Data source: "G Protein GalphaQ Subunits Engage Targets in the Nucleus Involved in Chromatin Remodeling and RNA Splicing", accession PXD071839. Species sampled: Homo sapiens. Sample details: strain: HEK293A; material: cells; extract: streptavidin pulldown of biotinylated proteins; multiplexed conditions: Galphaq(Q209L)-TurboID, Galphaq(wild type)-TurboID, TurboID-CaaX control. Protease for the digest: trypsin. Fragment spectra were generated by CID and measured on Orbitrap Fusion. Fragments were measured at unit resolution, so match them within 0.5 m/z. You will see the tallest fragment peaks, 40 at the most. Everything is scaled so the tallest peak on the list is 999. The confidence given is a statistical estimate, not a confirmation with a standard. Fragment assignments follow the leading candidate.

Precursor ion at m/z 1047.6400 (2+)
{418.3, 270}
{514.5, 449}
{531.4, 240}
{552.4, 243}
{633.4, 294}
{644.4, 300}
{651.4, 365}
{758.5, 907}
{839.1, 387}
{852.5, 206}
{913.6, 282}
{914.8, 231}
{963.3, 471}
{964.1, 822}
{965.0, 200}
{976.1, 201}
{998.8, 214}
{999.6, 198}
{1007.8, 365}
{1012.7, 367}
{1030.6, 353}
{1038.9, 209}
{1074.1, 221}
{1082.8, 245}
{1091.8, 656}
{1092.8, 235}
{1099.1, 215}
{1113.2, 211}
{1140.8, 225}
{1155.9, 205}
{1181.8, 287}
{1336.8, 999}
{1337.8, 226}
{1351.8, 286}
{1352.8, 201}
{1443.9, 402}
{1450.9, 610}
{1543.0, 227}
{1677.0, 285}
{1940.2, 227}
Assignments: 552.4 is y2, 651.4 is y3, 913.6 is y5, 1012.7 is y6, 1140.8 is y7, 1336.8 is y9, 1450.9 is y10, 1677.0 is y12, 839.1 is y12++, 418.3 is b1, 531.4 is b2, 644.4 is b3, 758.5 is b4, 1082.8 is b7, 1181.8 is b8, 1443.9 is b10, 1543.0 is b11, 633.4 is y3-H2O, 1038.9 is prec-H2O++, 1337.8 is y9 M+1
Matches:
1. [+304.2071]-ILLNPVQVFDVTK[+304.2071] - 99%
PTMs: a TMTpro tag on the N-terminus and a TMTpro tag on K13
Matched intensity: 54%
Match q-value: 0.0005
Source protein: Diacylglycerol kinase epsilon (DGKE, P52429)
Protein's organism: Homo sapiens